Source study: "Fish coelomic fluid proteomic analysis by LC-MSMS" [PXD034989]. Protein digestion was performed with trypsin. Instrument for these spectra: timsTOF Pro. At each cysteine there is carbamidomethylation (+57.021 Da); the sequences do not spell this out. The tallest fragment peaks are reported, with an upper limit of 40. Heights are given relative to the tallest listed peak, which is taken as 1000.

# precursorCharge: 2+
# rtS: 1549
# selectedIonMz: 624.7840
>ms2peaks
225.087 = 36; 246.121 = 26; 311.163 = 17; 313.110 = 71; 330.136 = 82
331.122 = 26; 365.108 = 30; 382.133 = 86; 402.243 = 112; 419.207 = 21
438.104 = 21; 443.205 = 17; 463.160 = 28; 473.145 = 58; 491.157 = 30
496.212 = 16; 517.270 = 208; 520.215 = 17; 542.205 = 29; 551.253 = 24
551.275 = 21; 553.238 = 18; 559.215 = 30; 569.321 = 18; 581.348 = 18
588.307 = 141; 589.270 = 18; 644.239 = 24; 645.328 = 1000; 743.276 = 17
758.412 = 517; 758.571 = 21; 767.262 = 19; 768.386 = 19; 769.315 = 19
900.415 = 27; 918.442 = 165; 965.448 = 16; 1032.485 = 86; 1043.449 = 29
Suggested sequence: ESNCLGADLNR
Posterior probability: 99%
Mods: only the fixed ones | Chemical formula: C48H81N17O20S | Explained intensity: 78% | Order not shown by the fragments: E1-S2, L9-R11
Annotated peaks: 313.110 = b3-H2O, 331.122 = b3, 402.243 = y3, 463.160 = a4, 473.145 = b4-H2O, 491.157 = b4, 517.270 = y4, 551.253 = y10-H2O++, 588.307 = y5, 645.328 = y6, 758.412 = y7, 918.442 = y8, 1032.485 = y9